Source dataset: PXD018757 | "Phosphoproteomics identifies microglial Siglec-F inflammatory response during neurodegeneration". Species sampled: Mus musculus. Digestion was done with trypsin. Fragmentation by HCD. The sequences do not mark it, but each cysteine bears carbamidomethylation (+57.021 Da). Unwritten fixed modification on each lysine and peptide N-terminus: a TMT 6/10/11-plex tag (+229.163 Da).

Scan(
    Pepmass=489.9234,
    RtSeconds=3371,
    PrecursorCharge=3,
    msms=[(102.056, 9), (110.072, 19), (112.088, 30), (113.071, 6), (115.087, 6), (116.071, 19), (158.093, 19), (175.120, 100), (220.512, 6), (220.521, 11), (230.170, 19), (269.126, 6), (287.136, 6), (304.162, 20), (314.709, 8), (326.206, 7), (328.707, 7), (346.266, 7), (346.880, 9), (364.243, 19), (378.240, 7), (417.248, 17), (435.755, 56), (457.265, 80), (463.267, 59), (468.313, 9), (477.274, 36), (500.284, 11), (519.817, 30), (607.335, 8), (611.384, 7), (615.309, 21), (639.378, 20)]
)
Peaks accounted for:
y_1 +R: 175.120
y_2 +E: 304.162
y_3 +L: 417.248
b_4^2: 328.707
b_5^2 +V: 378.240
b_6^2 +D: 435.755
y_1-NH3: 158.093
y_2-NH3: 287.136
y_4-H3PO4: 500.284
y_5-H3PO4: 615.309
b_2-NH3: 468.313
b_4-NH3: 639.378
b_7-H3PO4^2: 477.274
p-H3PO4^3: 457.265
E immonium: 102.056
R-NH3 immonium: 112.088
whole tag: 230.170
ID: VRGNVDT[+79.9663]LER
Confidence: very high
Also possible: none close
Modifications: phosphorylation on T7
Elemental formula: C55[13C]4H104N18[15N]O22P
Precursor mass error: +2.6 ppm
Intensity explained: 67%
Backbone bonds with an ion: 6 of 9
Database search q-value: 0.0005
Precursor neutral mass: 1466.748 Da